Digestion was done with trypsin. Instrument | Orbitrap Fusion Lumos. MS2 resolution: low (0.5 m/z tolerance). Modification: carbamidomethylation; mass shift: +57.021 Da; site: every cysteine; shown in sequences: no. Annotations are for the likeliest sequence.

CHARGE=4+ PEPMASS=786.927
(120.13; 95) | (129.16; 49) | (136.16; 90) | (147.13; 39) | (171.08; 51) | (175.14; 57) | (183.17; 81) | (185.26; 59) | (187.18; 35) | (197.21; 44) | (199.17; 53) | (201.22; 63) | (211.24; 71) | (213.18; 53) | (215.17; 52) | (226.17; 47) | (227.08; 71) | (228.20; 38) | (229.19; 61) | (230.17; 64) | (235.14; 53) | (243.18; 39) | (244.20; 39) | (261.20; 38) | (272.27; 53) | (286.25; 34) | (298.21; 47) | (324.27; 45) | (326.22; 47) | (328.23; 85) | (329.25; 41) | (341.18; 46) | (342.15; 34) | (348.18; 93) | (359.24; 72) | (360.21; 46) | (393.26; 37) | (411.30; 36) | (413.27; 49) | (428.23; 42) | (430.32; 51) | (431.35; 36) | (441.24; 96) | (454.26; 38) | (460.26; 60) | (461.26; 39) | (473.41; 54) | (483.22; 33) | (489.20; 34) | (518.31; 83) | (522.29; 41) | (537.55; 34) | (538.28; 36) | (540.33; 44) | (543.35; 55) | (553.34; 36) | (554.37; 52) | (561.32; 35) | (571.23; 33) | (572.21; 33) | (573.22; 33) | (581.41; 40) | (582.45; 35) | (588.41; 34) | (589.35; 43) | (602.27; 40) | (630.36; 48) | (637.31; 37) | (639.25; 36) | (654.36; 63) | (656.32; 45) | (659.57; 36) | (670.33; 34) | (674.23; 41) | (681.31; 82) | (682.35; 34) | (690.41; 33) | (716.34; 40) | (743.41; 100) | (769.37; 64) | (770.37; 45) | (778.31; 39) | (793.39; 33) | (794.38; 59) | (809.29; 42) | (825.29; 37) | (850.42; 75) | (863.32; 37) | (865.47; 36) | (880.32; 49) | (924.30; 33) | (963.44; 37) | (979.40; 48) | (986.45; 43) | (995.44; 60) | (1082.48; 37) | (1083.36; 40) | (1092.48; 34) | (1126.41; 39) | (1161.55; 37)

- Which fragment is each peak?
  136.16 [Imm-Y]; 147.13 [y1]; 201.22 [a2]; 229.19 [b2]; 243.18 [y2-H2O]; 261.20 [y2]; 328.23 [b3]; 348.18 [y3]; 441.24 [b4]; 461.26 [y4]; 518.31 [y5]; 554.37 [b5]; 681.31 [y6]; 682.35 [y6 isotope]; 794.38 [y7]; 865.47 [y8]; 979.40 [y9]; 986.45 [y18++]; 1092.48 [y10]

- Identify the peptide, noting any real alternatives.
  IDVLLYQNTIPILSENPEINALYGISNK
Confidence in the match: 0.99